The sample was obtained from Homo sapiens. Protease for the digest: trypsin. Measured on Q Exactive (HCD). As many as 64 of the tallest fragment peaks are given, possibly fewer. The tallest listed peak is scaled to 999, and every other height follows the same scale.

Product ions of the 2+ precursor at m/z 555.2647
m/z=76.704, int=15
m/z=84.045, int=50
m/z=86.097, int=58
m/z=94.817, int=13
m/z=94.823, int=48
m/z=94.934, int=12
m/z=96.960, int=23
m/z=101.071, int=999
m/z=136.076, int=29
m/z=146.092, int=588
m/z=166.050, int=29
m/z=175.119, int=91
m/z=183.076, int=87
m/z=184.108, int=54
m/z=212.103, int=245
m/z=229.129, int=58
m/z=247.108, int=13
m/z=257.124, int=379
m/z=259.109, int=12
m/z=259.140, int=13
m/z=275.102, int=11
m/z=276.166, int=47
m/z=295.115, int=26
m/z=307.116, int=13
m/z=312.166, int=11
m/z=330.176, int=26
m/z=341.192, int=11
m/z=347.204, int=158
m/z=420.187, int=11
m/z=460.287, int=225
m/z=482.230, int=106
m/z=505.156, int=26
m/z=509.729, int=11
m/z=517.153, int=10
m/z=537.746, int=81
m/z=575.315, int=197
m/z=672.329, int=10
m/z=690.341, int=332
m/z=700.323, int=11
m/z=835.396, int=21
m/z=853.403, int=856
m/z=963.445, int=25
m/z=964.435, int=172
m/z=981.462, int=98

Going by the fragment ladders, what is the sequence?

Precursor: m/z 555.2647; charge: 2+; neutral mass: 1108.515 Da.

y series, reading in from the C-terminus, initial value water plus a proton (19.018):
y1 175.119: +156.101 = R
y2 276.166: +101.047 = T
y3 347.204: +71.038 = A
y4 460.287: +113.083 = L/I
y5 575.315: +115.028 = D
y6 690.341: +115.026 = D
y7 853.403: +163.062 = Y
y8 981.462: +128.059 = Q
Remaining mass between the last y ion and MH+: 128.06 = A with the terminal +57.02

b series from the N-terminal end, starting value H+ (1.007):
b2 257.124: +256.117 = tentatively Q + Q
b3 420.187: +163.063 = Y

The peptide matched here is [Carbamidomethyl]-AQYDDIATR; its mass is calculated as 1108.515 Da. These steps cannot tell L from I.

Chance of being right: 0.85
Annotated peaks: 175.119: y1 +R | 276.166: y2 +T | 347.204: y3 +A | 460.287: y4 +I | 575.315: y5 +D | 690.341: y6 +D | 853.403: y7 +Y | 981.462: y8 +Q | 257.124: b2 +[Carbamidomethyl]-AQ | 420.187: b3 +Y | 259.140: y2-NH3 | 330.176: y3-NH3 | 672.329: y6-H2O | 835.396: y7-H2O | 963.445: y8-H2O | 964.435: y8-NH3 | 482.230: y8-H2O^2 | 101.071: a1 | 229.129: a2 | 84.045: imm. Q-NH3 | 86.097: imm. L/I | 136.076: imm. Y